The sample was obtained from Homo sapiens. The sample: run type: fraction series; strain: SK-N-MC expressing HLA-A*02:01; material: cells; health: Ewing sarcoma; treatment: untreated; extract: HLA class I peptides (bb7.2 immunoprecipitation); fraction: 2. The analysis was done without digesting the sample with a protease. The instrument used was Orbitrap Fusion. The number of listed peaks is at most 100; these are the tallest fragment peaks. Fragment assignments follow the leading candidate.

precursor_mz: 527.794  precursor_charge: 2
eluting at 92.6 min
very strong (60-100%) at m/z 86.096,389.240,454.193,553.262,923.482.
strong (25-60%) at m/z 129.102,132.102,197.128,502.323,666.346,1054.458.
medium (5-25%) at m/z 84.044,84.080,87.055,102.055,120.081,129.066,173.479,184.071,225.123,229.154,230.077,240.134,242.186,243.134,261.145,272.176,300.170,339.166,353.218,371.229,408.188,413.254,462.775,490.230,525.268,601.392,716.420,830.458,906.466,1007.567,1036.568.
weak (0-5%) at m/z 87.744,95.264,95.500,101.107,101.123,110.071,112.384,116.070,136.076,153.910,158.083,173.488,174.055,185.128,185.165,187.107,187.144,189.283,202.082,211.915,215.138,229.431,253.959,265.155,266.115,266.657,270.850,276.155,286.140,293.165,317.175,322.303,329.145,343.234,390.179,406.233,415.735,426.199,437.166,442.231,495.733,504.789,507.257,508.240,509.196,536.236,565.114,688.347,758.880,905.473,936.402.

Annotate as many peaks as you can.
923.482 (b8); 553.262 (b5); 454.193 (b4); 86.096 (L/I immonium); 389.240 (y3); 502.323 (y4); 666.346 (b6); 197.128 (a2); 132.102 (y1); 525.268 (a5); 339.166 (b3); 230.077 (int ND); 243.134 (y2-H2O); 84.080 (K-NH3 immonium); 371.229 (y3-H2O); 242.186 (int IK); 225.123 (b2); 261.145 (y2); 601.392 (y5); 716.420 (y6); 84.044 (a1); 87.055 (N immonium); 906.466 (b8-NH3); 102.055 (E immonium); 830.458 (y7); 426.199 (a4); 905.473 (b8-H2O); 202.082 (int ND-CO); 415.735 (y7++); 536.236 (b5-NH3); 442.231 (int INDV); 437.166 (b4-NH3); 329.145 (int NDV); 101.107 (K immonium)

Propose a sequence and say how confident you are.
1. [Gln->pyro-Glu]-QINDVIKEI (0.99)

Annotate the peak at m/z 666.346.
Ion b6 is the peak at m/z 666.346: the first 6 residues (QINDVI), charge 1+.

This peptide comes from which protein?
SKA complex subunit 1 (SKA1, Q96BD8), residues 160 to 168.

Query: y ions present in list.
y1, y2, y3, y4, y5, y6 and y7.